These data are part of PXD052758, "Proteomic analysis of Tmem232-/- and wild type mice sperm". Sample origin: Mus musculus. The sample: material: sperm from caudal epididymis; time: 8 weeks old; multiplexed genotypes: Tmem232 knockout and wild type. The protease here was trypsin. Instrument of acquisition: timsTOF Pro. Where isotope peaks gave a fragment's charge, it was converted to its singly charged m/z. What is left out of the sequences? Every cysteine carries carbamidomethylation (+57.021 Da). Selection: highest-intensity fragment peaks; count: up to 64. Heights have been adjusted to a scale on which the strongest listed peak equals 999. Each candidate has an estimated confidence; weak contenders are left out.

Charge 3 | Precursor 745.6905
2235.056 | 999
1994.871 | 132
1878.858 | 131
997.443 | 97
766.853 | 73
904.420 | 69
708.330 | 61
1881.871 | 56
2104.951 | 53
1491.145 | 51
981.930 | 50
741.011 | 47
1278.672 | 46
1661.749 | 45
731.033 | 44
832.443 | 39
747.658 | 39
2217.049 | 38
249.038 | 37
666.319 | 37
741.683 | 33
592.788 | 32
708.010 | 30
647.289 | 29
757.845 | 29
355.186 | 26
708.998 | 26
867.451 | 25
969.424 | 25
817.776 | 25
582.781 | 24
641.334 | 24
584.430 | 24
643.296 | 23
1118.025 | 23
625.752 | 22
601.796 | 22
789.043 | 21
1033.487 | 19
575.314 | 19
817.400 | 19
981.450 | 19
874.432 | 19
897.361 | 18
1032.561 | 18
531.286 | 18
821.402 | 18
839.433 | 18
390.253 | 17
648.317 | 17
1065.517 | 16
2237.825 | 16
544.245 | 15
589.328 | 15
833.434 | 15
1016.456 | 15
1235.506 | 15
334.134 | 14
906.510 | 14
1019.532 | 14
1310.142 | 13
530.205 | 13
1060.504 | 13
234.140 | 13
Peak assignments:
589.33	y(5)
817.40	y(7) +NN
1033.49	y(9) +ES
643.30	y(11)^2+ +DH
904.42	y(15)^2+
1878.86	y(16) +A
997.44	y(17)^2+ +D
575.31	b(5)
1065.52	b(9)
601.80	b(10)^2+ +H
666.32	b(11)^2+ +E
766.85	b(13)^2+ +SN
981.45	b(17)^2+
1016.46	y(9)-NH3
2104.95	y(18)-NH3
592.79	b(10)-H2O^2+
757.85	b(13)-H2O^2+
2235.06	p
Possible peptides: {"IKDAFEVFDHESNNTVDVR": "99%"}
Modified residues: none; Monoisotopic mass: 2234.0604 Da; Mass error: -4.8 ppm; Matched intensity: 56%; Bond coverage: 12 of 18; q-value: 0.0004; Taxon: Mus musculus; Precursor neutral mass: 2234.050 Da